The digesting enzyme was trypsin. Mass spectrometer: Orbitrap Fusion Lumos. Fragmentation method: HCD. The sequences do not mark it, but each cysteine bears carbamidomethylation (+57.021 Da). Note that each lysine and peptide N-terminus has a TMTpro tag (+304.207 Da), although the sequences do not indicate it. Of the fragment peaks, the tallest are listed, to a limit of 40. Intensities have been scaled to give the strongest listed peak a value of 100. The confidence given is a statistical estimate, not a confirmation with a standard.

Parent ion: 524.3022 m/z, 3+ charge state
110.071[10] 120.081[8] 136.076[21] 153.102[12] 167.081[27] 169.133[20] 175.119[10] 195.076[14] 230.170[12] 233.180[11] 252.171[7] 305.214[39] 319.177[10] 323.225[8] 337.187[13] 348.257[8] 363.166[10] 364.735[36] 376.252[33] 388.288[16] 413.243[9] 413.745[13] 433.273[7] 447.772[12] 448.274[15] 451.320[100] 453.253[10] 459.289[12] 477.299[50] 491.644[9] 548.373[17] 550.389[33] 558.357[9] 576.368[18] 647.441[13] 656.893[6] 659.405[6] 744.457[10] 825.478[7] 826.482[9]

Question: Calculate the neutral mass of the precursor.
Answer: First m/z − 1.00728, then × 3: 1569.885 Da.

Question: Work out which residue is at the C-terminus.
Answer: Lysine, i.e. K.

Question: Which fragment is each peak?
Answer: 451.320 -> y1+ +K | 548.373 -> y2+ +P | 647.441 -> y3+ +V | 376.252 -> b1+ +A | 826.482 -> b5-H3PO4+ | 413.745 -> b5-H3PO4++ | 348.257 -> a1+ | 491.644 -> prec-H3PO4+++ | 305.214 -> whole tag

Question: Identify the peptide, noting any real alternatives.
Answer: AS(+79.97)RPQVPK 0.99

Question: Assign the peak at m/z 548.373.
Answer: m/z 548.373 is labelled y2+, which refers to the last 2 residues (PK), charge 1+.

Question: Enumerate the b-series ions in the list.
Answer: b1.